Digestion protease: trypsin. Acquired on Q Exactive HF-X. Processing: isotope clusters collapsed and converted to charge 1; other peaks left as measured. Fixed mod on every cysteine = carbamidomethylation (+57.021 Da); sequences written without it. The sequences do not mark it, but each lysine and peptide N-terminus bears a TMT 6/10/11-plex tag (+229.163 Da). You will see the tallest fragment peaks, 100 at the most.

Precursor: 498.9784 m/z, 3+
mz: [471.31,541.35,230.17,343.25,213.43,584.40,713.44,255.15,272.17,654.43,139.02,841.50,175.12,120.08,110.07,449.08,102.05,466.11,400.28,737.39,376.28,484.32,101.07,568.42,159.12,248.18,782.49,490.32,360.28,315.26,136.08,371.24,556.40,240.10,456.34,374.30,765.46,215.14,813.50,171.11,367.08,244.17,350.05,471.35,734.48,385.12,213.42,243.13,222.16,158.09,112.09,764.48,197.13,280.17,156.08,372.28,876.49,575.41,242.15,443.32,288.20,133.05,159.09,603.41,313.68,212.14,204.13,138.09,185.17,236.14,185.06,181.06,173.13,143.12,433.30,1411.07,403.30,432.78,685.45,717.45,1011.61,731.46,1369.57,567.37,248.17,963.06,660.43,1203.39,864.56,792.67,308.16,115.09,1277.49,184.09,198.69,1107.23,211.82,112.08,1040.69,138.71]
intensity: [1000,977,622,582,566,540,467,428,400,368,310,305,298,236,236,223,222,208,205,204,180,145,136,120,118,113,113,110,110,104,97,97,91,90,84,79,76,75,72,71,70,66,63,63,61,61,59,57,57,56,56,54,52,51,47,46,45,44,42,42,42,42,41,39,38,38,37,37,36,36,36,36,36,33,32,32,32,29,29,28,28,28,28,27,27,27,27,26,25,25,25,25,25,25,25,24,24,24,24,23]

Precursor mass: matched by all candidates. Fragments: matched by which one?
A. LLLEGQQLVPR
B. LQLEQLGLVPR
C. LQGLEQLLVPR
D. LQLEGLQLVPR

Pick B, LQLEQLGLVPR.

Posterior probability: 99%
Identified fragments:
ion	m/z
imm. Q	101.07
imm. E	102.05
imm. R-NH3	112.09
int. LG-CO	143.12
y1-NH3	158.09
int. LG	171.11
y1	175.12
int. VP	197.13
int. LE-CO	215.14
whole tag	230.17
int. QL	242.15
int. LE	243.13
y2-NH3	255.15
y2	272.17
a1	315.26
b1	343.25
y3	371.24
a2	443.32
b2	471.31
y4	484.32
y5	541.35
a3	556.40
b3-NH3	567.37
b3	584.40
y6	654.43
a4	685.45
b4	713.44
y7-NH3	765.46
y7	782.49
a5	813.50
b5	841.50
b7	1011.61